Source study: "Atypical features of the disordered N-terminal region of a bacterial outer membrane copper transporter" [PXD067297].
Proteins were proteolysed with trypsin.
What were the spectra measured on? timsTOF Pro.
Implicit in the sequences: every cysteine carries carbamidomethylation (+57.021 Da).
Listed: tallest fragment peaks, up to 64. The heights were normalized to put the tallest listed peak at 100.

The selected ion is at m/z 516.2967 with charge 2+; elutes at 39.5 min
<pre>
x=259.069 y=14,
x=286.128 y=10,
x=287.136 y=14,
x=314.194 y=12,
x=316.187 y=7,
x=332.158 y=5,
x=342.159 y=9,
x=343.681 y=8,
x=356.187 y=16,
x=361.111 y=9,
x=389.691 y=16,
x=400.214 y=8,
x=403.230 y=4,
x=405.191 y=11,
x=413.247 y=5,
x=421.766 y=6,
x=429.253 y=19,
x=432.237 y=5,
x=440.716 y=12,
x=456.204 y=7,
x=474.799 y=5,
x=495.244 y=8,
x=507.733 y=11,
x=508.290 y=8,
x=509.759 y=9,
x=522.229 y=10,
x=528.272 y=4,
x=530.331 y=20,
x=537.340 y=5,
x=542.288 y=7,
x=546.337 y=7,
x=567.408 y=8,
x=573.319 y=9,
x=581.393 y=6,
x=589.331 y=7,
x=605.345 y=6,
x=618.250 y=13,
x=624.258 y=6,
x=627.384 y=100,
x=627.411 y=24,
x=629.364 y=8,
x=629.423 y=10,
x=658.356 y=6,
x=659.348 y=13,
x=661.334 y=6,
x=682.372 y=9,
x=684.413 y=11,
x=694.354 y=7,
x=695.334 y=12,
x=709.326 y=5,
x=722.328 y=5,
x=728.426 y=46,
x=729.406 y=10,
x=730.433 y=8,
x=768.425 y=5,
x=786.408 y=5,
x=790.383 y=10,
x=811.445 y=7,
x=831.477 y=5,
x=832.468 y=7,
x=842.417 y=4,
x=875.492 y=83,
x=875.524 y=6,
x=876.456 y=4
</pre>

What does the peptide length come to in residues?
Residues: 9.

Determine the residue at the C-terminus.
It is arginine (R).

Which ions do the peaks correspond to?
287.136 (y2-NH3), 314.194 (y5^2+), 400.214 (y3-NH3), 429.253 (y7-H2O^2+), 530.331 (y4), 627.384 (y5), 728.426 (b7), 875.492 (y7)

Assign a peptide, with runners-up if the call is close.
GVFTPLIER [high, 98%]

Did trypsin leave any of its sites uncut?
No missed sites.

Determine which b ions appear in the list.
b7.